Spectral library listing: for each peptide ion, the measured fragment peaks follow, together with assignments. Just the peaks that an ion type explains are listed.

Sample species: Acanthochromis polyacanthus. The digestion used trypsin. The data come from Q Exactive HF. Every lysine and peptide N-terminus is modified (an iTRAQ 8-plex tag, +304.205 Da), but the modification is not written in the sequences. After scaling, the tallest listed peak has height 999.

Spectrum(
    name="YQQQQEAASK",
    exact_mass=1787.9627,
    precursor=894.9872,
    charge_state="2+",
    mz=np.array([101.072,305.210,440.277,451.315,468.274,538.346,568.339,596.333,609.383,680.418,724.390,809.453,834.442,852.447,920.499,937.519,980.513,1048.556,1065.567,1109.547,1180.578,1251.613,1304.664]),
    intensity=np.array([73,561,394,462,999,528,90,678,376,268,557,218,60,432,88,168,332,70,77,316,400,249,77]),
    ann=["immonium Q","intact tag","a1","y1","b1","y2","a2","b2","y3","y4","b3","y5","b4-H2O","b4","y6-NH3","y6","b5","y7-NH3","y7","b6","b7","b8","y9-NH3"]
)
Probability: 99%